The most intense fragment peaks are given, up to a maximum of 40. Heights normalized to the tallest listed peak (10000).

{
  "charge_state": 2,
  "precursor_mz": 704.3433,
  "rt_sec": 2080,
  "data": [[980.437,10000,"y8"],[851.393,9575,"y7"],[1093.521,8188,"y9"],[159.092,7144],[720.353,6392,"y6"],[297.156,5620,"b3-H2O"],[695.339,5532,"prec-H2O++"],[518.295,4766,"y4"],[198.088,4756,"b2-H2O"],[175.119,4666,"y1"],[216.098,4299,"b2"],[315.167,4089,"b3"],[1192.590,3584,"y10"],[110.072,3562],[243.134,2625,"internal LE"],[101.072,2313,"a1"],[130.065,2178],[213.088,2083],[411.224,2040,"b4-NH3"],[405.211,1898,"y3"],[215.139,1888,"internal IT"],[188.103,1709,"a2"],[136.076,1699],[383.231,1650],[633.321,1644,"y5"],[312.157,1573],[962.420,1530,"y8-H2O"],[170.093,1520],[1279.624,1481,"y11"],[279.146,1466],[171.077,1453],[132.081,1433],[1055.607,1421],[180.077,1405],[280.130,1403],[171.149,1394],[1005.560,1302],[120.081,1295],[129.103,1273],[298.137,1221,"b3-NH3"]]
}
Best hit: QSVLEMSDITER
Reliability: very strong, 99%
Next best: nothing close
Mods: none | Precursor mass error: +0.6 ppm | Backbone bonds with an ion: 10 of 11

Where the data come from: Digestion: trypsin. The instrument was Q Exactive.